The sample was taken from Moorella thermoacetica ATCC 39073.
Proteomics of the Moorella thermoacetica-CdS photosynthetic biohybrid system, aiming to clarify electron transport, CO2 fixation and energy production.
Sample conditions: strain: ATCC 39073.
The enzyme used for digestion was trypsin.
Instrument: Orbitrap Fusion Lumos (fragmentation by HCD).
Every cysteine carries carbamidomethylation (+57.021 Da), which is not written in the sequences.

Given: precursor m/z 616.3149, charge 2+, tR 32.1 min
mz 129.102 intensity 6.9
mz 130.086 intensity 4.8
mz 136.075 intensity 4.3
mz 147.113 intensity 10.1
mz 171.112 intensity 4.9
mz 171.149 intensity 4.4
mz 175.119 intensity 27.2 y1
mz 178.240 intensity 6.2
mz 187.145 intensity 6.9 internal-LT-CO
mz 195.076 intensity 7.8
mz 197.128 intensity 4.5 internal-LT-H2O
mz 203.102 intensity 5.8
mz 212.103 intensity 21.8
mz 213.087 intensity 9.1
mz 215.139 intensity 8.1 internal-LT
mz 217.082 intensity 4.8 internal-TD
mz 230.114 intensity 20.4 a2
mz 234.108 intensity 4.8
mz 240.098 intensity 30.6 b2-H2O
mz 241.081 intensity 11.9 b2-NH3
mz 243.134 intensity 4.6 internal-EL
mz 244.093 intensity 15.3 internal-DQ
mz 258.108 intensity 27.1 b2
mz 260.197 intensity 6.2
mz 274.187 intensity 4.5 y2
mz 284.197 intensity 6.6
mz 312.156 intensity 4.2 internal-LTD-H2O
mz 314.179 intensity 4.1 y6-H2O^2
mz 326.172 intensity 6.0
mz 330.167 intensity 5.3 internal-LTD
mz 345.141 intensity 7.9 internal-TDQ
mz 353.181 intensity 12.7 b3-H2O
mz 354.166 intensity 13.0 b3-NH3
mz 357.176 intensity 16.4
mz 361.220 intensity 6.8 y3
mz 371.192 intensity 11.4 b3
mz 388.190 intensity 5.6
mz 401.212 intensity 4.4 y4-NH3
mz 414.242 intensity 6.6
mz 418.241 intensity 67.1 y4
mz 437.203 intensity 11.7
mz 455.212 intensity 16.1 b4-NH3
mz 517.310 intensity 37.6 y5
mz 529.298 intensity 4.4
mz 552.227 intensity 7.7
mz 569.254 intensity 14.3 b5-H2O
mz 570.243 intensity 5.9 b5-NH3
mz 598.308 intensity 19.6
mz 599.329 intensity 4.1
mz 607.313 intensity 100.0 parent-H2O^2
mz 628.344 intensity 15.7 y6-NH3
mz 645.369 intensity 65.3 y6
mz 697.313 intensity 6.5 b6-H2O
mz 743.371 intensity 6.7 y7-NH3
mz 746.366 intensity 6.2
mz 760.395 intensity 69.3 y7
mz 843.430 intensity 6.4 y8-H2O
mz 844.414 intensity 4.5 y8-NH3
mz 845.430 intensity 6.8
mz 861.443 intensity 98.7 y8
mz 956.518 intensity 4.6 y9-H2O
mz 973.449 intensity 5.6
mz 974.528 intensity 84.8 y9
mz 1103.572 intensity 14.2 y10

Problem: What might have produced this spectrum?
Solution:
1. QELTDQVGSVR (confidence 0.90)